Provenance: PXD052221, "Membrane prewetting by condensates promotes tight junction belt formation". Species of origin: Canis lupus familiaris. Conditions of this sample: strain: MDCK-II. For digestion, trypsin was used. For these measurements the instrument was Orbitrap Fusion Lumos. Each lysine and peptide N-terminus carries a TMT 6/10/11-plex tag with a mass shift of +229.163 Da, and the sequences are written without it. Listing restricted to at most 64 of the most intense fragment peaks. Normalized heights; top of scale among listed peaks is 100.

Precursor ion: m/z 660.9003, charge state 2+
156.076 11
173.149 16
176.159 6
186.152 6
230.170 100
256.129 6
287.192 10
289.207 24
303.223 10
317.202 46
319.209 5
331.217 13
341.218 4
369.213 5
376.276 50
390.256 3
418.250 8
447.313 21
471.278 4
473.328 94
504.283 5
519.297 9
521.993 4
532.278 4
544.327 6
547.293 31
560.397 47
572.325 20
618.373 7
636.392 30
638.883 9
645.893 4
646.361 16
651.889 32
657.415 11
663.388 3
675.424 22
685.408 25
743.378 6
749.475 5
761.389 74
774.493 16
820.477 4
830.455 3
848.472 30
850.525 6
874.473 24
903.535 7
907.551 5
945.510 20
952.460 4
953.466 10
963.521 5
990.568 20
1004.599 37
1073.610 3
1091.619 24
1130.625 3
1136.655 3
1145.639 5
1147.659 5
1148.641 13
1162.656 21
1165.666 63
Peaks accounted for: y1 +K at 376.276 | y2 +P at 473.328 | y3 +Y at 636.392 | y4 +I at 749.475 | y5 +T at 850.525 | y6 +G at 907.551 | y7 +P at 1004.599 | b1 +S at 317.202 | b3 +PG at 471.278 | b4 +T at 572.325 | b5 +I at 685.408 | b6 +Y at 848.472 | b6-H2O at 830.455 | a1 at 289.207 | a4 at 544.327 | a5 at 657.415 | a6 at 820.477 | precursor-H2O²⁺ at 651.889 | int PGT at 256.129 | int PGTI at 369.213 | int PGTIY at 532.278 | cleaved tag at 230.170
ID: SPGTIYPK - 0.99
Calculated mass: 1319.7855 Da
Bond coverage: 7 of 7
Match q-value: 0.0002
Residues the ladder does not order: none